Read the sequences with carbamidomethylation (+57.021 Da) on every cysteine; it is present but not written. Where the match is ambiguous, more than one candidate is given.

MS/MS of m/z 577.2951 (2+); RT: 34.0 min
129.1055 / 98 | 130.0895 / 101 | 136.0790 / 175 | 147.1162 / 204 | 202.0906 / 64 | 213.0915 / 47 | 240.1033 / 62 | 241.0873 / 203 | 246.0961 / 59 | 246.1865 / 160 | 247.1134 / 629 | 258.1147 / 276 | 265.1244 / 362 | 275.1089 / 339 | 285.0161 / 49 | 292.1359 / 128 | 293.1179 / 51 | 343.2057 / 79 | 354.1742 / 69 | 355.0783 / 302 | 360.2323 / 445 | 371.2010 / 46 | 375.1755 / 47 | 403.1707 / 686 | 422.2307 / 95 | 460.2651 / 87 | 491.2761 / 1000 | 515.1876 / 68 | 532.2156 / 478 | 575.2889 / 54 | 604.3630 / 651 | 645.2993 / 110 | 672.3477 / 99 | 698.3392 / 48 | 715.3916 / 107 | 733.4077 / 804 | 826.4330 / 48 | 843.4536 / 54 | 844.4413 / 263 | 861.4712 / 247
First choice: none found
Neutral mass: 1152.576 Da

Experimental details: Source species: Homo sapiens. Protease used: trypsin. Which fragmentation method? HCD.